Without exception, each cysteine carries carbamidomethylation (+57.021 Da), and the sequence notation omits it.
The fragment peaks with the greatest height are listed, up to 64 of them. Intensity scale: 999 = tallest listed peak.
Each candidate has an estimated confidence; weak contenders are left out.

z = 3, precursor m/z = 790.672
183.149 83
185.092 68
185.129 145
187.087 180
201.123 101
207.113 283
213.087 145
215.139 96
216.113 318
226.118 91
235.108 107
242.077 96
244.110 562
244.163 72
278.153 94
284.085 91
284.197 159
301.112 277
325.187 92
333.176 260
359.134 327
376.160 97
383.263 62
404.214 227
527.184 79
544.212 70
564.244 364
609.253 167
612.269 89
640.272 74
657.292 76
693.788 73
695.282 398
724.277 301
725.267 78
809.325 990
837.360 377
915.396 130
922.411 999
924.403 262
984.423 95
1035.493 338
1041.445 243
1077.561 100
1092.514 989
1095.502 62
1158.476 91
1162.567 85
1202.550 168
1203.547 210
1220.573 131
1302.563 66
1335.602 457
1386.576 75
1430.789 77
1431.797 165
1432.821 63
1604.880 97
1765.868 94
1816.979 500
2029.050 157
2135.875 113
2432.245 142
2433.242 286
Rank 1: AYFDRFDQDGNGFIDSDEMK [0.90]
Modifications: none
Calculated monoisotopic mass: 2368.9906 Da
Bond coverage: 9 of 19
Neutral mass: 2368.994 Da
Order not shown by the fragments: A1-Y2, F3-D7, Q8-D9, G10-N11, S16-E18, M19-K20
Labelled peaks: 207.113 = a2, 235.108 = b2, 278.153 = y2, 609.253 = y5, 693.788 = b12^2, 724.277 = y6, 837.360 = y7, 915.396 = b7, 984.423 = y8, 1041.445 = y9, 1158.476 = b9, 1386.576 = b12, 2135.875 = y18

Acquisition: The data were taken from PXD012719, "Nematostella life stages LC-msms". The sample material stems from Nematostella vectensis. Protease used: trypsin. The instrument in this experiment was Q Exactive. Fragments with a clear isotope pattern were recalculated as singly charged ions.